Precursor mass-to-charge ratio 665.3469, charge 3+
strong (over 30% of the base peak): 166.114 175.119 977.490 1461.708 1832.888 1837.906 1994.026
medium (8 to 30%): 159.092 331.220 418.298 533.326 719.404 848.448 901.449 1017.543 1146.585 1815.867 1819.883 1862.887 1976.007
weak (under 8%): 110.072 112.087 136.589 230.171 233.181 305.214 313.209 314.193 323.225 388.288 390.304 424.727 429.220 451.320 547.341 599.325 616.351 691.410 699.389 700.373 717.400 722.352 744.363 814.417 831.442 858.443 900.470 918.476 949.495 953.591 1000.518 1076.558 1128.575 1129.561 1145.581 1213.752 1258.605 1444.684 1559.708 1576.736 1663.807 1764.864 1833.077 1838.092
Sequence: (+304.21)-IDWEEVSNTAVDRR
Certainty: 99%
Elemental formula: C79[13C]7H137N23[15N]2O29 | Calculated mass: 1993.0190 Da | Error: -0.0 ppm | Explained intensity: 72% | Bonds covered: 11 of 13 | Taxon: Python bivittatus
Identified fragments:
- 1994.026: p
- 166.114: y2++
- 1461.708: y12
- 175.119: y1
- 977.490: b5
- 533.326: b2
- 331.220: y2
- 848.448: b4
- 719.404: b3
- 901.449: y8-NH3
- 159.092: imm W
- 1017.543: y9
- 418.298: b1
- 1146.585: y10
- 314.193: y2-NH3
- 305.214: whole tag
- 1663.807: b12
- 112.087: imm R-NH3
- 1444.684: y12-NH3
- 717.400: y6
- 313.209: y2-H2O
- 700.373: y6-NH3
- 1129.561: y10-NH3
- 1576.736: y13
- 1076.558: b6
- 1000.518: y9-NH3
- 814.417: y7-NH3
- 918.476: y8
- 599.325: y5-NH3
- 831.442: y7
- 616.351: y5
- 390.304: a1
- 1559.708: y13-NH3
- 1258.605: y11-NH3
- 429.220: y3-NH3
- 900.470: y8-H2O
- 949.495: a5
- 1128.575: y10-H2O
- 1145.581: b7-H2O
- 699.389: y6-H2O
- 722.352: y12-H2O++
- 691.410: a3

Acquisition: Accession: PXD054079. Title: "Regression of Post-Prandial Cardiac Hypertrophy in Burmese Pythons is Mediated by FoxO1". Material from Python bivittatus was analysed. Recorded for this sample: material: heart ventricle tissue; mixed: pooled feeding timepoints (TMT multiplex). Enzyme: trypsin. The instrument used was Q Exactive HF-X. These are deconvoluted peaks, so an ion of higher charge, the precursor included, can appear at its 1+ m/z.